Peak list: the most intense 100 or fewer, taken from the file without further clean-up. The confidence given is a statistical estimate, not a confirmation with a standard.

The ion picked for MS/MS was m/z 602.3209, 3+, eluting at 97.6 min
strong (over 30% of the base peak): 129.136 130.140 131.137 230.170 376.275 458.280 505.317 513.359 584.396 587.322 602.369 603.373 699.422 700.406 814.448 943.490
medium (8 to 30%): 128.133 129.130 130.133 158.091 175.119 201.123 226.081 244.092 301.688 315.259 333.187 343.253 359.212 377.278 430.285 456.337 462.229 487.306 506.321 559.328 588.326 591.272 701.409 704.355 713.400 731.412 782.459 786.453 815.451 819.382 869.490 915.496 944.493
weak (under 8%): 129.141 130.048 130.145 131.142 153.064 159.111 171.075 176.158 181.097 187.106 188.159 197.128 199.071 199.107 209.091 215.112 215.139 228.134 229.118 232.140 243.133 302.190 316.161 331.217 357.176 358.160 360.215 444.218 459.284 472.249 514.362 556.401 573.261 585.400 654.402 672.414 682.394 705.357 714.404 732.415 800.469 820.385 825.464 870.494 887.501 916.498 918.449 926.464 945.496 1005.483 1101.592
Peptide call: (+229.16)-ILGADTSVDLEETGR (confident, 99%)
Modified residues: a TMT 6/10/11-plex tag on the N-terminus
Formula: C73[13C]4H130N19[15N]O29
Calculated mass: 1803.9417 Da
Explained intensity: 44%
Bond coverage: 14 of 14
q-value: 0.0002
Organism: Homo sapiens
Measured neutral mass: 1803.941 Da
Fragment annotation: 128.133: tag reporter; 129.130: tag reporter; 129.136: tag reporter; 129.141: tag reporter; 130.133: tag reporter; 130.140: tag reporter; 130.145: tag reporter; 131.137: tag reporter; 131.142: tag reporter; 158.091: y(1)-NH3; 175.119: y(1); 215.112: y(2)-NH3; 230.170: cleaved tag; 232.140: y(2); 244.092: GAD internal; 315.259: a(1); 316.161: y(3)-NH3; 333.187: y(3); 343.253: b(1); 357.176: LGAD internal; 358.160: DLE internal; 444.218: y(4)-H2O; 456.337: b(2); 462.229: y(4); 513.359: b(3); 514.362: b(3) iso1; 556.401: a(4); 573.261: y(5)-H2O; 584.396: b(4); 585.400: b(4) iso1; 591.272: y(5); 699.422: b(5); 704.355: y(6); 705.357: y(6) iso1; 782.459: b(6)-H2O; 800.469: b(6); 819.382: y(7); 820.385: y(7) iso1; 869.490: b(7)-H2O; 870.494: b(7)-H2O iso1; 887.501: b(7); 918.449: y(8); 1005.483: y(9); 1101.592: b(9)

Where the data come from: The sample derives from Homo sapiens. Sample conditions: strain: KKU-213; material: biliary tract cancer cells; extract: whole proteome. Proteins were proteolysed with trypsin. Acquired on Q Exactive.